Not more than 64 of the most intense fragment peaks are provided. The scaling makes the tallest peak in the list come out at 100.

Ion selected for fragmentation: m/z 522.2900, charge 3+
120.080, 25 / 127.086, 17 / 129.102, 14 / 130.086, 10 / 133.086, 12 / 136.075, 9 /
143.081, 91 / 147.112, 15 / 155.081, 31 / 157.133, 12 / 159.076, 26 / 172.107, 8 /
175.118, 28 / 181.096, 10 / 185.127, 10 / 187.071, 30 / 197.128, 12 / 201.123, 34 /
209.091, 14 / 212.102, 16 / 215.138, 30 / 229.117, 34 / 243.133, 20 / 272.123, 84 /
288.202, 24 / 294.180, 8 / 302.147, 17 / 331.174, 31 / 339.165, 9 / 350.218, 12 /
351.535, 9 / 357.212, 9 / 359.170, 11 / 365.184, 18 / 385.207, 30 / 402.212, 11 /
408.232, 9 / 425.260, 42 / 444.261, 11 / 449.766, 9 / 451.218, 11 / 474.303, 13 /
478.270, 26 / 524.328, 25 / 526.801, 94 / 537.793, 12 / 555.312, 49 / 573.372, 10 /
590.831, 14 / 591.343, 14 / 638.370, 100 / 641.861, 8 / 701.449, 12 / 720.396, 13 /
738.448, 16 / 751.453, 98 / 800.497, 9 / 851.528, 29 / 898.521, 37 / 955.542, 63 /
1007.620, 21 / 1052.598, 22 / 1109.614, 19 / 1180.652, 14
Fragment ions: 175.118 is y(1)+, 288.202 is y(2)+, 425.260 is y(3)+, 524.328 is y(4)+, 638.370 is y(5)+, 751.453 is y(6)+, 898.521 is y(7)+, 449.766 is y(7)++, 955.542 is y(8)+, 478.270 is y(8)++, 1052.598 is y(9)+, 526.801 is y(9)++, 1109.614 is y(10)+, 555.312 is y(10)++, 1180.652 is y(11)+, 590.831 is y(11)++, 143.081 is b(1)+, 272.123 is b(2)+, 385.207 is b(3)+, 408.232 is y(3)-NH3+, 357.212 is a(3)+, 127.086 is GP-CO internal, 155.081 is GP internal, 157.133 is IA-CO internal, 185.127 is IA internal, 212.102 is GPG internal, 215.138 is EI-CO internal, 243.133 is EI internal, 302.147 is PGF internal, 350.218 is VHL internal, 359.170 is GPGF internal, 120.080 is F immonium
Putative IDs:
  (+43.01)-VEIAGPGFINVHLR: almost certain
Modified residues: carbamylation on the N-terminus
Elemental formula: C71H113N21O19
Share of listed intensity explained: 69%
Backbone bonds with an ion: 13 of 13
From protein: Arginine--tRNA ligase, cytoplasmic (RARS1, P54136)
Taxon: Homo sapiens
Observed mass: 1563.848 Da
Residues the ladder does not order: none

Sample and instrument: Sample from Homo sapiens. The sample: run type: fraction series; strain: HEK293; material: cells; dose: 1 mg peptide; fraction: 03. Digested with trypsin. The technique used to fragment the peptides was HCD.